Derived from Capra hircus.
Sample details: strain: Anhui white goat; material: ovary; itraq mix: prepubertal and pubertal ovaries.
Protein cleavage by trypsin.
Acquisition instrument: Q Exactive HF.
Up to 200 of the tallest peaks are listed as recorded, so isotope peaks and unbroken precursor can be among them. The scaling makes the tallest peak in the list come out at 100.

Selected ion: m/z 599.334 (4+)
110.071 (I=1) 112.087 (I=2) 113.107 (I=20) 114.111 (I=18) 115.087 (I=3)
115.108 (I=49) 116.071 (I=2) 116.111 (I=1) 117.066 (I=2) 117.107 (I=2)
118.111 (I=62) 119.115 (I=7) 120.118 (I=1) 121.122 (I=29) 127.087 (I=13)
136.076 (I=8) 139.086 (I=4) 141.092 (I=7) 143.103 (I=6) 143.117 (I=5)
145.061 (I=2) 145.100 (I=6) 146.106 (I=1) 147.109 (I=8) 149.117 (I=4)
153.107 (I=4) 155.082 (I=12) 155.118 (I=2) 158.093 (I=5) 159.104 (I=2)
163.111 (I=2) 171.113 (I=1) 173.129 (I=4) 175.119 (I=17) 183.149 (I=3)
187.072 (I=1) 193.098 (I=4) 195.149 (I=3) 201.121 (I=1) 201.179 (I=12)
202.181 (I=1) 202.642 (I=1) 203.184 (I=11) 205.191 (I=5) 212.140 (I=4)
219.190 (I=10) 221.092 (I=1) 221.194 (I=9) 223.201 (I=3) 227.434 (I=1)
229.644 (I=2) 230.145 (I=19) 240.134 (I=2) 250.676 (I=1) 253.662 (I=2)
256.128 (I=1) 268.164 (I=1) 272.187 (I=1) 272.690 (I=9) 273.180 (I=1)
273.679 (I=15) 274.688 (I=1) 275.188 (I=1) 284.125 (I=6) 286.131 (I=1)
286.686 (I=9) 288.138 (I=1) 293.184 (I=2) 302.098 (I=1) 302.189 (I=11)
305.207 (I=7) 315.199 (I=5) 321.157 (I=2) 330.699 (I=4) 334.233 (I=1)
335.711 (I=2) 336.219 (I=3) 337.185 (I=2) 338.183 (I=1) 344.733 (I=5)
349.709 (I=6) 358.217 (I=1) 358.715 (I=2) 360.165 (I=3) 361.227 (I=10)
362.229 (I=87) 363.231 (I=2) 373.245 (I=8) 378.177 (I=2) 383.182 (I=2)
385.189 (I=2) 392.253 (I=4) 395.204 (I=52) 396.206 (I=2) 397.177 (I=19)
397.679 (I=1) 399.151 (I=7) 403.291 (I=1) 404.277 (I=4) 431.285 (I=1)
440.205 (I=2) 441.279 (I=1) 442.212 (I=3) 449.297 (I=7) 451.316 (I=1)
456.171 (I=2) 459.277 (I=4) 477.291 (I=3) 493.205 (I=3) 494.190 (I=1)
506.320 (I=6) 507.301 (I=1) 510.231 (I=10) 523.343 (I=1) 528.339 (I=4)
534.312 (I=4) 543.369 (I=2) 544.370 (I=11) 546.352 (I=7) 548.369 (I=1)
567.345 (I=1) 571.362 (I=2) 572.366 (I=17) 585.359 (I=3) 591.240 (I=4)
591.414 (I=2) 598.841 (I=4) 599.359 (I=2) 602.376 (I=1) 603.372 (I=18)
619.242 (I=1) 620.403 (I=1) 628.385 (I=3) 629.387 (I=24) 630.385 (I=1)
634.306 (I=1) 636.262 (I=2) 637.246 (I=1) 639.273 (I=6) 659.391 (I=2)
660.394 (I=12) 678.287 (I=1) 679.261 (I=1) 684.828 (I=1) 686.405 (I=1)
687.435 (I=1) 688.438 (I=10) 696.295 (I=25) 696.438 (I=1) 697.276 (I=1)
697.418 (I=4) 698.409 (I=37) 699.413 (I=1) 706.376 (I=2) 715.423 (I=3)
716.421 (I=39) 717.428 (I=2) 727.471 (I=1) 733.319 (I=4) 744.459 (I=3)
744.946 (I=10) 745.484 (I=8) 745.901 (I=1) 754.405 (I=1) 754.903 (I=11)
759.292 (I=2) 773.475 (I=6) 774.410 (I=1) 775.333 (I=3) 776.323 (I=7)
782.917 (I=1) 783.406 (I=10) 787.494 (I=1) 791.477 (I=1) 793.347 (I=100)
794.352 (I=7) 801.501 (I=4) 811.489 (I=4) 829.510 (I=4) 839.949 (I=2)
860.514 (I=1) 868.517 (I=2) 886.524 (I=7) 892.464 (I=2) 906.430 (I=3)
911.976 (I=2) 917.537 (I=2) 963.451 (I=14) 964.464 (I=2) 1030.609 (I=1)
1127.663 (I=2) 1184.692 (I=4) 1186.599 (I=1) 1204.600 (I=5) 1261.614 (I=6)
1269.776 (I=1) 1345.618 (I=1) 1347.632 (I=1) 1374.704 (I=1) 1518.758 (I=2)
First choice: (itraq8)-GPIGSIGP(ox)K(itraq8)GIPGEDGYR (prob. 0.75)
Assignments: {"175.119": "y1", "338.183": "y2", "395.204": "y3", "510.231": "y4", "639.273": "y5", "696.295": "y6", "793.347": "y7", "397.177": "y7²⁺", "906.430": "y8", "963.451": "y9", "754.903": "y11²⁺", "783.406": "y12²⁺", "839.949": "y13²⁺", "911.976": "y15²⁺", "362.229": "b1", "572.366": "b3", "629.387": "b4", "716.421": "b5", "829.510": "b6", "886.524": "b7", "744.946": "b10²⁺", "801.501": "b11²⁺", "158.093": "y1-NH3", "321.157": "y2-NH3", "378.177": "y3-NH3", "493.205": "y4-NH3", "678.287": "y6-H2O", "679.261": "y6-NH3", "775.333": "y7-H2O", "776.323": "y7-NH3", "745.901": "y11-H2O²⁺", "774.410": "y12-H2O²⁺", "441.279": "b2-H2O", "698.409": "b5-H2O", "811.489": "b6-H2O", "868.517": "b7-H2O", "431.285": "a2", "544.370": "a3", "117.066": "internal GS-CO", "127.087": "internal PG-CO", "143.117": "internal IG-CO", "145.061": "internal GS", "155.082": "internal PG", "171.113": "internal IG", "187.072": "internal GE", "193.098": "internal GY-CO", "221.092": "internal GY", "268.164": "internal PIG", "284.125": "internal PGE", "302.098": "internal GED", "399.151": "internal PGED", "456.171": "internal PGEDG", "546.352": "internal P(ox)K(itraq8)", "603.372": "internal GP(ox)K(itraq8)", "660.394": "internal GP(ox)K(itraq8)G", "112.087": "imm R-NH3", "136.076": "imm Y", "113.107": "tag reporter", "114.111": "tag reporter", "115.108": "tag reporter", "116.111": "tag reporter", "117.107": "tag reporter", "118.111": "tag reporter", "119.115": "tag reporter", "120.118": "tag reporter", "121.122": "tag reporter", "363.231": "b1 iso1", "396.206": "y3 iso1", "397.679": "y7²⁺ iso1", "630.385": "b4 iso1", "699.413": "b5-H2O iso1", "717.428": "b5 iso1", "794.352": "y7 iso1"}